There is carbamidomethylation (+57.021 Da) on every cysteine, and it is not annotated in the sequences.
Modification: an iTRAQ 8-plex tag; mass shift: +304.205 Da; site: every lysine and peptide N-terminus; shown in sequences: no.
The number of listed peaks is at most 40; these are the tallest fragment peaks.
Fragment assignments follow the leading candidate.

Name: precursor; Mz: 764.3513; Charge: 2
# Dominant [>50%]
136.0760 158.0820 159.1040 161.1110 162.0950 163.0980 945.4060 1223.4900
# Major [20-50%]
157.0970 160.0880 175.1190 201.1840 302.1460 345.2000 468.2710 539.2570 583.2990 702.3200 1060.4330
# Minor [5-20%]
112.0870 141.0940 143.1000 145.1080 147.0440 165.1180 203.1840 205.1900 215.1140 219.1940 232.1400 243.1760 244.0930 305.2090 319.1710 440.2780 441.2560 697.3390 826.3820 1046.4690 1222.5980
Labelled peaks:
  175.1190 y1
  232.1400 y2
  319.1710 y3
  539.2570 y5
  702.3200 y6
  945.4060 y8
  1060.4330 y9
  468.2710 b1
  583.2990 b2
  697.3390 b3
  826.3820 b4
  1046.4690 b6
  215.1140 y2-NH3
  302.1460 y3-NH3
  440.2780 a1
  112.0870 Imm-R-NH3
  136.0760 Imm-Y
  305.2090 cleaved tag
Likeliest peptide: YDNEYGYSGR
Confidence in the match: 0.99
Mods: only the fixed ones
Elemental formula: C60[13C]7H94N17[15N]O23
Explained intensity: 39%
Cleavages seen: 9 of 9
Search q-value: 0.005
Peptide ends: one end was not made by the enzyme
Order not shown by the fragments: none

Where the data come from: organism=Phaeodactylum tricornutum. Conditions of this sample: material: cells. The digest was prepared with trypsin. Analysis was carried out on LTQ Orbitrap Velos.